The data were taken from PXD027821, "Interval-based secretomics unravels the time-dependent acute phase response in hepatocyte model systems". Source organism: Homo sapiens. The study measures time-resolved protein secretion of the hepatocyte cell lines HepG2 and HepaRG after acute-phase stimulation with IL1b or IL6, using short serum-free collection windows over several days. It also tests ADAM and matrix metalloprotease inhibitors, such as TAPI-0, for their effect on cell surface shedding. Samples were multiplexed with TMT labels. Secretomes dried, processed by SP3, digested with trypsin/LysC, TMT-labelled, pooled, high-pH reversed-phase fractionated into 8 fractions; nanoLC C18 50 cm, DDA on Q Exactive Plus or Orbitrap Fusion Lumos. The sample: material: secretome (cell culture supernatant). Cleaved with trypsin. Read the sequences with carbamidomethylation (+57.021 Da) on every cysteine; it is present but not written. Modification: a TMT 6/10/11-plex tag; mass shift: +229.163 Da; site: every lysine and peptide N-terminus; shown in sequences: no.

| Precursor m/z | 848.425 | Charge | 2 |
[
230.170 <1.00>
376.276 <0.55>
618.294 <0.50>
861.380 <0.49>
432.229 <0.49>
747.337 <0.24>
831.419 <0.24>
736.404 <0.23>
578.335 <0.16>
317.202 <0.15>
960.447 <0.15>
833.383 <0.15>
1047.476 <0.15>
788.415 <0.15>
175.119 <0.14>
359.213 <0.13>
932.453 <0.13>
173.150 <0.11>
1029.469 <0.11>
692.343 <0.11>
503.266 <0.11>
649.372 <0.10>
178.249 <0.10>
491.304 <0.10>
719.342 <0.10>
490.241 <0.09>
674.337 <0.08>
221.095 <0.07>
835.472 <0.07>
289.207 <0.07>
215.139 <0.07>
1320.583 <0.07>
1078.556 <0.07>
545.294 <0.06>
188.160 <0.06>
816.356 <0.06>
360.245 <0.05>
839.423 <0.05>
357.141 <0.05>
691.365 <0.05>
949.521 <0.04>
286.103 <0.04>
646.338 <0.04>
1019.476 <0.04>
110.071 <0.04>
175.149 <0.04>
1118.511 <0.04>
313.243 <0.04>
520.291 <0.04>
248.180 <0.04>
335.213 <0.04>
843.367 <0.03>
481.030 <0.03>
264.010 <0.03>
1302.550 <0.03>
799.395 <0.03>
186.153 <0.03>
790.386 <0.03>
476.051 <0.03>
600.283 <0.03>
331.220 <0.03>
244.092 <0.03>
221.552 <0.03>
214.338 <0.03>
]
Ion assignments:
- cleaved tag, 230.170
- y1+, 376.276
- b4+, 618.294
- b6+, 861.380
- b2+, 432.229
- b5+, 747.337
- y5+, 736.404
- y3+, 578.335
- b1+, 317.202
- b7+, 960.447
- a6+, 833.383
- b8+, 1047.476
- a7+, 932.453
- b8-H2O+, 1029.469
- b3+, 503.266
- y4+, 649.372
- y2+, 491.304
- a5+, 719.342
- y6+, 835.472
- a1+, 289.207
- b11+, 1320.583
- y8+, 1078.556
- p-H2O++, 839.423
- y7+, 949.521
- b9+, 1118.511
- b6-H2O+, 843.367
- b4-H2O+, 600.283
- internal-EN, 244.092
Top candidate: SDADENVSASDK
Chance of being right: 99%
PTMs: only the fixed ones
Formula: C63[13C]8H116N16[15N]2O29
Monoisotopic mass: 1694.8365 Da
Bond coverage: 11 of 11
Source protein: DNA repair protein RAD50 (RAD50, Q92878)
Protein positions: 1167-1178
Species: Homo sapiens
Measured neutral mass: 1694.835 Da
Order not shown by the fragments: none